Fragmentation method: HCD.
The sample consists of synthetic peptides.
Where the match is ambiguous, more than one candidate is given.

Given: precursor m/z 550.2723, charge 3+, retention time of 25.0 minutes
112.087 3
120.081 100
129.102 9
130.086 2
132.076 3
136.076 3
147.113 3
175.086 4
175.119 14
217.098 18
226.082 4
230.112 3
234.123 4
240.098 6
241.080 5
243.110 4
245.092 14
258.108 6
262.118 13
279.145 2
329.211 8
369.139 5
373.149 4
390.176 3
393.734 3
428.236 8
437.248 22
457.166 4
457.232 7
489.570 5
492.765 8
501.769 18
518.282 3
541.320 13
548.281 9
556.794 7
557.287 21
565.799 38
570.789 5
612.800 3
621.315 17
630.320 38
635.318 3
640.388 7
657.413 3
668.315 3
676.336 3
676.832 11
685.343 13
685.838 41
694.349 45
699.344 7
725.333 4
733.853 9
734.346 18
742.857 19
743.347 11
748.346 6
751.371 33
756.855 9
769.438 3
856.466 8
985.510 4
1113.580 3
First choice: FNQEQESEVLNRR (confidence 99%)
PTMs: none
Precursor mass error: -0.9 ppm
Order not shown by the fragments: V9-R12
Matched peaks:
112.087 3 Imm-R-NH3
120.081 100 Imm-F
129.102 9 ?
130.086 2 ?
132.076 3 ?
136.076 3 ?
147.113 3 ?
175.086 4 ?
175.119 14 y1
217.098 18 ?
226.082 4 ?
230.112 3 internal QE-CO
234.123 4 a2
240.098 6 internal QE-H2O
241.080 5 ?
243.110 4 internal NQ
245.092 14 b2-NH3
258.108 6 internal QE
262.118 13 b2
279.145 2 ?
329.211 8 y5++
369.139 5 ?
373.149 4 b3-NH3
390.176 3 b3
393.734 3 y6++
428.236 8 y3-NH3
437.248 22 y7++
457.166 4 ?
457.232 7 ?
489.570 5 ?
492.765 8 y8-H2O++
501.769 18 y8++
518.282 3 ?
541.320 13 y4-NH3
548.281 9 ?
556.794 7 y9-H2O++
557.287 21 y9-NH3++
565.799 38 y9++
570.789 5 ?
612.800 3 ?
621.315 17 y10-H2O++
630.320 38 y10++
635.318 3 ?
640.388 7 y5-NH3
657.413 3 y5
668.315 3 ?
676.336 3 ?
676.832 11 ?
685.343 13 y11-H2O++
685.838 41 y11-NH3++
694.349 45 y11++
699.344 7 ?
725.333 4 ?
733.853 9 ?
734.346 18 ?
742.857 19 y12-NH3++
743.347 11 ?
748.346 6 ?
751.371 33 y12++
756.855 9 ?
769.438 3 ?
856.466 8 y7-NH3
985.510 4 y8-NH3
1113.580 3 ?